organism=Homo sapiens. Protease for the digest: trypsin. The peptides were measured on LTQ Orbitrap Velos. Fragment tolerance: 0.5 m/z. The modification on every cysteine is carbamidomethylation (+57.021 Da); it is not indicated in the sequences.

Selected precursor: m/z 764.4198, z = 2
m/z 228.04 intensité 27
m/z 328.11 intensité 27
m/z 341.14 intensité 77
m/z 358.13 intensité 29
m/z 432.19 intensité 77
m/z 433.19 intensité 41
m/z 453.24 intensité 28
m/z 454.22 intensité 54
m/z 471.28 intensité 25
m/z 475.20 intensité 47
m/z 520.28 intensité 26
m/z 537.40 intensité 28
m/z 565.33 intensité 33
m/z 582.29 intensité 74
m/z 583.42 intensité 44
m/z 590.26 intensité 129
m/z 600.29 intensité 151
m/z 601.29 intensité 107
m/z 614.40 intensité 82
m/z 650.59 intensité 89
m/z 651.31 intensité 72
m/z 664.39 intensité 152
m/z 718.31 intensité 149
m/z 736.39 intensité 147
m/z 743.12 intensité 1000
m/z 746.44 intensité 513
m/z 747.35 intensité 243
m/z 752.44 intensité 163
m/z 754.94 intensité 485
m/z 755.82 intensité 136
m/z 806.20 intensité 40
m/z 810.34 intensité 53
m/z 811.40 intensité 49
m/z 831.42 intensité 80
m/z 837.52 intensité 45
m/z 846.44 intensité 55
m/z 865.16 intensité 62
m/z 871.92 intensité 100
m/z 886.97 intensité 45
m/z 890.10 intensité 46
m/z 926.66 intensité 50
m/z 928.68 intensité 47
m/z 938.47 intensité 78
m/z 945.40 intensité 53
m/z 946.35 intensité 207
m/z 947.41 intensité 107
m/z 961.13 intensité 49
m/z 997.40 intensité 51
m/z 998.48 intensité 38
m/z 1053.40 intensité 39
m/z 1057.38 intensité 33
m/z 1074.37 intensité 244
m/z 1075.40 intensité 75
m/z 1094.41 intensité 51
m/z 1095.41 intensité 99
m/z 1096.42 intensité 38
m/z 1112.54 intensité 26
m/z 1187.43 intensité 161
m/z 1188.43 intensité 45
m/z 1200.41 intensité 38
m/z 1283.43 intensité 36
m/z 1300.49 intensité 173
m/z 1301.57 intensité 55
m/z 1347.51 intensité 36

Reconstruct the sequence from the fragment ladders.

A neutral mass of 1526.825 Da follows from the precursor at m/z 764.4198 with charge 2+.

Start at 19.018 (water plus a proton) and follow the y series from the C-terminus:
y(n) 328.11: +309.09 = an open gap
y(n) 475.20: +147.09 = F
y(n) 590.26: +115.06 = D
y(n) 718.31: +128.05 = K/Q
y(n) 831.42: +113.11 = L/I
y(n) 946.35: +114.93 = D
y(n) 1074.37: +128.02 = K/Q
y(n) 1187.43: +113.06 = L/I
y(n) 1300.49: +113.06 = L/I
Subtracting the last y ion from MH+: 227.34 = a gap, perhaps A + R, or K/Q + V, or L/I + N

For the b series, read from the N-terminus and start from a proton (1.007):
b2 228.04: +227.03 = a gap, perhaps A + R, or K/Q + V, or L/I + N
b3 341.14: +113.10 = L/I
b4 454.22: +113.08 = L/I
b5 582.29: +128.07 = K/Q
b7 810.34: +228.05 = a gap, perhaps D + L/I, or E + V, or M + P, or N + N
b8 938.47: +128.13 = K/Q
b9 1053.40: +114.93 = D
b10 1200.41: +147.01 = F
b11 1347.51: +147.10 = F
Subtracting water and the last b ion from MH+: 162.31 = an open gap

The steps fix <227.03>LL(K/Q)DL(K/Q)DFF<162.31>, where a mass stands for residues that they leave open. L = Leu or Ile.

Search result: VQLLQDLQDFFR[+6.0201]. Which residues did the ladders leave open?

VQ weighs 227.127, for the gap of 227.03.
R[+6.0201] weighs 162.121, for the gap of 162.31.
Peptide mass: 1526.819 Da (calculated).

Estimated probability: 99%
Ions assigned: {"228.04": "b2", "328.11": "y2", "341.14": "b3", "454.22": "b4", "475.20": "y3", "565.33": "b5-NH3", "582.29": "b5", "590.26": "y4", "718.31": "y5", "754.94": "precursor-H2O++", "810.34": "b7", "831.42": "y6", "938.47": "b8", "946.35": "y7", "947.41": "y7 13C", "1053.40": "b9", "1057.38": "y8-NH3", "1074.37": "y8", "1075.40": "y8 13C", "1187.43": "y9", "1188.43": "y9 13C", "1200.41": "b10", "1300.49": "y10", "1301.57": "y10 13C", "1347.51": "b11"}